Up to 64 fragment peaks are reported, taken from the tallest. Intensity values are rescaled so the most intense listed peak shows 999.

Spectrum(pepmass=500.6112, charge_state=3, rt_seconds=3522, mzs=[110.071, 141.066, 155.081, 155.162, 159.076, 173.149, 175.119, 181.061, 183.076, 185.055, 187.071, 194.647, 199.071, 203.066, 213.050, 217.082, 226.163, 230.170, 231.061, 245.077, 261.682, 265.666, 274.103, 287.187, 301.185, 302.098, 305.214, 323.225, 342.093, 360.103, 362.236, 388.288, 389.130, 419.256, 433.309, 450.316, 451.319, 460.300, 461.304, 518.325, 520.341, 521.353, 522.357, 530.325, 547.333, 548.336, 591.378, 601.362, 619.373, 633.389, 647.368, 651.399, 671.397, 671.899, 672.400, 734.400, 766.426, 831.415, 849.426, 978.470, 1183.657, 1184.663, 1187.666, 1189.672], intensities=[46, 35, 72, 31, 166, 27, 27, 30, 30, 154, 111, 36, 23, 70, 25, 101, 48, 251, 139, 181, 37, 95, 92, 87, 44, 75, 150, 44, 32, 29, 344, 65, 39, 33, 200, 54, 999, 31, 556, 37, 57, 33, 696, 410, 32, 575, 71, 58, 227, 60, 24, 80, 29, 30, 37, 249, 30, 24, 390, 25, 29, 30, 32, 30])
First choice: [+304.2071]-GVSADDEAK[+304.2071]
Confidence: almost certain
Bonds covered: 8 of 8
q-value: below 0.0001
Protein's organism: Homo sapiens
Measured neutral mass: 1498.812 Da
Residues whose order the peaks leave open: none
Fragment ions:
| m/z | ion |
|---|---|
| 451.32 | y1 |
| 522.36 | y2 |
| 548.34 | b3 |
| 461.30 | b2 |
| 530.33 | b3-18 |
| 849.43 | b6 |
| 362.24 | b1 |
| 734.40 | b5 |
| 619.37 | b4 |
| 433.31 | a2 |
| 245.08 | int. DE |
| 159.08 | int. SA |
| 305.21 | tag ion |
| 231.06 | int. DD |
| 187.07 | int. AD |
| 217.08 | int. DE-28 |
| 274.10 | int. SAD |
| 651.40 | y3 |
| 302.10 | int. ADD |
| 591.38 | a4 |
| 203.07 | int. DD-28 |
| 633.39 | y3-18 |
| 601.36 | b4-18 |
| 520.34 | a3 |
| 226.16 | y1^2+ |
| 389.13 | int. SADD |
| 261.68 | y2^2+ |
| 141.07 | int. SA-18 |
| 342.09 | int. DDE-18 |
| 766.43 | y4 |
| 360.10 | int. DDE |
| 978.47 | b7 |
| 831.42 | b6-18 |

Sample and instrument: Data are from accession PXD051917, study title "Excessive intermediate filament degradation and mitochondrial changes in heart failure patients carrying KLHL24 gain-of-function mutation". Material from Homo sapiens was analysed. Proteins were digested with trypsin. Fragmentation: HCD; instrument: Orbitrap Exploris 480.